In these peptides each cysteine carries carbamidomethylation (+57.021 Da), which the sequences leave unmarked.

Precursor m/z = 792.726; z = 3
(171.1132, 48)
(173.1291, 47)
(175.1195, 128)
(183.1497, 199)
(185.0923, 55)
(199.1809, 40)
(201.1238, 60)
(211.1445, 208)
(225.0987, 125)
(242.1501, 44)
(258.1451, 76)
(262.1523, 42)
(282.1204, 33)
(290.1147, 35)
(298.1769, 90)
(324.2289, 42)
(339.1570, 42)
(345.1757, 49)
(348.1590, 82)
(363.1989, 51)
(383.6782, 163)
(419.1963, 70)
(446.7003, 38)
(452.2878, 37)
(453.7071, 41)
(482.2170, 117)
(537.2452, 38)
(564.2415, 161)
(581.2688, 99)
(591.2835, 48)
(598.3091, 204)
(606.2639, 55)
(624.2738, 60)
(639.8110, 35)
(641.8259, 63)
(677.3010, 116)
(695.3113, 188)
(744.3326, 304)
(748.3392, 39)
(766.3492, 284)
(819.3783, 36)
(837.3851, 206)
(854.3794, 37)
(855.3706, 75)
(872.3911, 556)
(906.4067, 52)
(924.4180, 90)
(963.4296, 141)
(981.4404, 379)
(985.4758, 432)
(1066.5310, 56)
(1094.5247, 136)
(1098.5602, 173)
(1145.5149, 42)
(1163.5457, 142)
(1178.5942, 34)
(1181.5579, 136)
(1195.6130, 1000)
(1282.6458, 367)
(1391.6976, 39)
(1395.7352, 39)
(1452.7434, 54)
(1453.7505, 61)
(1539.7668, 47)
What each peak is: {"y1": 175.1195, "y2": 262.1523, "y3": 363.1989, "y4": 581.2688, "y5": 744.3326, "y6": 872.3911, "y7": 985.4758, "y8": 1098.5602, "y9": 1195.6130, "y9^2": 598.3091, "y10": 1282.6458, "y10^2": 641.8259, "y11": 1395.7352, "y12": 1452.7434, "b2": 225.0987, "b3": 282.1204, "b6": 537.2452, "b7": 624.2738, "b8": 695.3113, "b8^2": 348.1590, "b9": 766.3492, "b9^2": 383.6782, "b10": 837.3851, "b10^2": 419.1963, "b11": 924.4180, "b12": 981.4404, "b13": 1094.5247, "b14": 1181.5579, "b14^2": 591.2835, "b15^2": 639.8110, "b16": 1391.6976, "y4-17": 564.2415, "y6-18": 854.3794, "y6-17": 855.3706, "y9-17": 1178.5942, "b7-18": 606.2639, "b8-18": 677.3010, "b8-18^2": 339.1570, "b9-18": 748.3392, "b10-18": 819.3783, "b11-18": 906.4067, "b11-18^2": 453.7071, "b12-18": 963.4296, "b12-18^2": 482.2170, "b14-18": 1163.5457, "a13": 1066.5310, "int. GL": 171.1132, "int. LS-28": 173.1291, "int. PL-28": 183.1497, "int. SP": 185.0923, "int. LS": 201.1238, "int. PL": 211.1445, "int. IQ": 242.1501, "int. SGL": 258.1451, "int. LSP": 298.1769, "int. PLI": 324.2289, "int. SGLS": 345.1757, "int. PLIQ": 452.2878, "y12 M+1": 1453.7505}
Putative IDs:
- SHGGPTSAAASGLSPLIQYW(+31.99)TSR (fairly confident)
PTMs: dioxidation on W20
Calculated mass: 2375.1506 Da
Matched intensity: 97%
Bonds covered: 19 of 22
Protein: Peptidase S9 prolyl oligopeptidase catalytic domain-containing protein (CHLRE_10g423300v5, A0A2K3D9C0)
Organism: Chlamydomonas reinhardtii
Observed mass: 2375.156 Da
Residues whose order the peaks leave open: S1-H2, G4-T6

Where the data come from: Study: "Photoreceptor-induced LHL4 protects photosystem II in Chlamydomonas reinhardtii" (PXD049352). The sample originates from Chlamydomonas reinhardtii. Protease: trypsin. MS/MS acquired on Orbitrap Exploris 480.